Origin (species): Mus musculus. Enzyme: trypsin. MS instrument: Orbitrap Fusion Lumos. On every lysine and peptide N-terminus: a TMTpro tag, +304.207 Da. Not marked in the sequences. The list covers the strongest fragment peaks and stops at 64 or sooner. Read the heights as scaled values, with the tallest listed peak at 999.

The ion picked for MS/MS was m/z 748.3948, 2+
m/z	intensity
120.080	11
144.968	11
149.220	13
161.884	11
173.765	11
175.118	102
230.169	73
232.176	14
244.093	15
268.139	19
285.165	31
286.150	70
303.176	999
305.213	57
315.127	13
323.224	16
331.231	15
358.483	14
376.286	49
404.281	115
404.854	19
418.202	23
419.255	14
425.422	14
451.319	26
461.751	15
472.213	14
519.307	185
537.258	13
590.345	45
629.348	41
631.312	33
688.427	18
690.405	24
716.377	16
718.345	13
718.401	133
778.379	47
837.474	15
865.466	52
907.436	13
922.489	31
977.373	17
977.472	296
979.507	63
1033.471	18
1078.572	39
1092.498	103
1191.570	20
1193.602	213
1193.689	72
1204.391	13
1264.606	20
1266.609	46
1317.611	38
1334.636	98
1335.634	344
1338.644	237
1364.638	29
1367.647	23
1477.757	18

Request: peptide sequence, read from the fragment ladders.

With m/z 748.3948 and charge 2+, the precursor has a neutral mass of 1494.775 Da.

y ladder from the C-terminus, baseline water + proton = 19.018:
y1 175.118: +156.100 = R
y2 303.176: +128.058 = Q
y3 418.202: +115.026 = D
y? 631.312: +213.110 = possibly G + R, or N + V
y? 778.379: +147.067 = F
y? 977.472: +199.093 = possibly A + Q
y? 1092.498: +115.026 = D
MH+ - last y ion: 403.28 = V with the terminal +304.21

b series read N-terminus first; origin at a proton (1.007):
b1 404.281: +403.274 = V with the terminal +304.21
b2 519.307: +115.026 = D
b3 590.345: +71.038 = A
b4 718.401: +128.056 = Q
b5 865.466: +147.065 = F
b6 922.489: +57.023 = G
b7 979.507: +57.018 = G
b8 1078.572: +99.065 = V
b9 1193.602: +115.030 = D
Remainder from the last b ion to MH+ minus water: 284.17 = possibly Q + R

Peptide: VDAQFGGVDQR | calculated mass: 1494.775 Da.

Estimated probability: 0.99
Peak assignments:
| m/z | ion |
|---|---|
| 303.18 | y(2) |
| 977.47 | y(9) |
| 1193.60 | b(9) |
| 519.31 | b(2) |
| 718.40 | b(4) |
| 404.28 | b(1) |
| 1092.50 | y(10) |
| 175.12 | y(1) |
| 286.15 | y(2)-17 |
| 979.51 | b(7) |
| 305.21 | cleaved tag |
| 865.47 | b(5) |
| 376.29 | a(1) |
| 778.38 | y(7) |
| 590.35 | b(3) |
| 1078.57 | b(8) |
| 631.31 | y(6) |
| 922.49 | b(6) |
| 285.17 | y(2)-18 |
| 690.41 | a(4) |
| 418.20 | y(3) |
| 244.09 | internal DQ |
| 837.47 | a(5) |
| 315.13 | internal DAQ |
| 120.08 | immonium F |